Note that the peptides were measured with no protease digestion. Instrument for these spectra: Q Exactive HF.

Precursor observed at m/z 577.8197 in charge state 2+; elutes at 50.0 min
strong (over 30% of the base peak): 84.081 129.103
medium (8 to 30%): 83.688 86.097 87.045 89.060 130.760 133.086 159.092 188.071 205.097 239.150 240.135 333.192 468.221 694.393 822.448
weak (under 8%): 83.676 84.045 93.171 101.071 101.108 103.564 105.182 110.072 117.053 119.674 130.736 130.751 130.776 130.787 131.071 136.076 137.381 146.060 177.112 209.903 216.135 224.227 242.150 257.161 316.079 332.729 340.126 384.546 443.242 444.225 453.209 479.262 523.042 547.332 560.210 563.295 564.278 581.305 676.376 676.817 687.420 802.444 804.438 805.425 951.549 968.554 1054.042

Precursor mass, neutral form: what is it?
M = (m/z − 1.00728) × 2 = 1153.625 Da.

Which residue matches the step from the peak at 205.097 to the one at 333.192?
Observed difference: 128.095. Matching residue: lysine (K). Residue mass: 128.095.

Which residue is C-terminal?
Tryptophan (W)

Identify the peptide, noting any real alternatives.
KSHDLIQKW, probability 0.99

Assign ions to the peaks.
205.097 y1 +W
333.192 y2 +K
687.420 y5 +LIQ
802.444 y6 +D
216.135 b2 +KS
468.221 b4 +HD
581.305 b5 +L
694.393 b6 +I
822.448 b7 +Q
443.242 y3-H2O
444.225 y3-NH3
563.295 b5-H2O
564.278 b5-NH3
676.376 b6-H2O
804.438 b7-H2O
805.425 b7-NH3
101.108 a1
340.126 internal SHD
453.209 internal SHDL
479.262 internal HDLI
84.045 immonium Q-NH3
84.081 immonium K-NH3
86.097 immonium L/I
101.071 immonium Q
110.072 immonium H
159.092 immonium W

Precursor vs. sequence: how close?
The m/z calculates to 577.8195, so the error is +0.4 ppm.

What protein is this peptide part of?
Choline-phosphate cytidylyltransferase B (PCYT1B, Q9Y5K3), residues 270 to 278.